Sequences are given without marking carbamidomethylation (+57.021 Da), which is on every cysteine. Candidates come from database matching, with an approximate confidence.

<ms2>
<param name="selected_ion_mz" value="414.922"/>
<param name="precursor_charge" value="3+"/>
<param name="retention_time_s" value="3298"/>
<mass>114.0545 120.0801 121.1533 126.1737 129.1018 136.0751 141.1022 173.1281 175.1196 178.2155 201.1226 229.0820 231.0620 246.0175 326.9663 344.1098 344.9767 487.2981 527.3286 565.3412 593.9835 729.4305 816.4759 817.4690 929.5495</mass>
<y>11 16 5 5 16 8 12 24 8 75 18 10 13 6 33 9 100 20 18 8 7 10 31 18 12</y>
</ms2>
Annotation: 173.1281 (a2) | 175.1196 (y1) | 201.1226 (b2) | 487.2981 (y4) | 565.3412 (y9++) | 729.4305 (y5) | 816.4759 (y6) | 929.5495 (y7)
Peptide call: ISLISK[GG]AQIR
Chance of being right: 0.98
Mods: a diglycine remnant of ubiquitin on K6
Calculated mass: 1241.7456 Da
Cleavages seen: 7 of 9
Source protein: Protein LSM14 homolog B (LSM14B, Q9BX40)
Protein positions: 14-23
Order not fixed by the main ion series: A7-I9

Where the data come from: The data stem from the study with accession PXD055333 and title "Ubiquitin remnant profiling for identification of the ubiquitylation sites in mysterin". Origin (species): Homo sapiens. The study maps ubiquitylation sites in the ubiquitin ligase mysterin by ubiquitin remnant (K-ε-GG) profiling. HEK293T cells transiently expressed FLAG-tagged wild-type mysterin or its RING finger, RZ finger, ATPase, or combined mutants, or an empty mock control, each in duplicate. Recorded for this sample: strain: HEK293T; material: cells; genotype: mysterin RING finger and RZ finger mutant (H4014N/H4509A) overexpression; extract: K-ε-GG ubiquitin remnant peptide enrichment. The protease used was trypsin. Fragment spectra were generated by HCD and measured on Orbitrap Fusion Lumos.